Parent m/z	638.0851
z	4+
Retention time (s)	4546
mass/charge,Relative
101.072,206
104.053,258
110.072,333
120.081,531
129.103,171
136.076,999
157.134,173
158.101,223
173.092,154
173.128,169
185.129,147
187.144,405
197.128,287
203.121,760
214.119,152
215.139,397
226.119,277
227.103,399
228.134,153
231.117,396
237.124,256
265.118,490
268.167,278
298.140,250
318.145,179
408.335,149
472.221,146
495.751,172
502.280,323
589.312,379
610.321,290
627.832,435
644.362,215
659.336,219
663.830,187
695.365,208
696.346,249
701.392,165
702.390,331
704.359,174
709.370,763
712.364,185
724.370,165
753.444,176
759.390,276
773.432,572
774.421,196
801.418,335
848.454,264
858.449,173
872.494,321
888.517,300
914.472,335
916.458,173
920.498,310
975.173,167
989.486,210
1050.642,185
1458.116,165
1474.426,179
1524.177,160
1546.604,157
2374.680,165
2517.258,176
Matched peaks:
m/z 203.121: y3++
m/z 502.280: y4+
m/z 589.312: y5+
m/z 702.390: y6+
m/z 773.432: y7+
m/z 872.494: y8+
m/z 627.832: y12++
m/z 709.370: y13++
m/z 801.418: y15++
m/z 914.472: y17++
m/z 215.139: b2+
m/z 197.128: b2-H2O+
m/z 268.167: b3-H2O+
m/z 704.359: b7-H2O+
m/z 187.144: a2+
m/z 157.134: int AI-CO
m/z 173.092: int TA
m/z 185.129: int AI
m/z 227.103: int PE
m/z 237.124: int YT-CO
m/z 265.118: int YT
m/z 298.140: int PEA
m/z 110.072: imm. H
m/z 136.076: imm. Y
Call: LTAYTATPEAIYGTSHVAISPSHR(+6) - 90%
Mods: a heavy SILAC label on R24
Chemical formula: C107[13C]6H175N31O36
Calculated monoisotopic mass: 2548.3017 Da
Error: +3.7 ppm
Matched intensity: 52%
Bonds covered: 11 of 23
Protein: Leucine--tRNA ligase, mitochondrial (LARS2, Q15031)
Position in protein: 296-319
Species: Homo sapiens
Observed mass: 2548.311 Da
Residues the ladder does not order: L1-T2, A3-T7, P8-E9, A10-I11, G13-H16, S22-R24

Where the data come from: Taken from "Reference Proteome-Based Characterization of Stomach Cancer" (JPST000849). Organism(s): Homo sapiens. Recorded for this sample: strain: SNU-1; material: cells; health: stomach cancer; fraction: fraction 7. The proteins underwent trypsin digestion. Data were collected with HCD fragmentation on Q Exactive.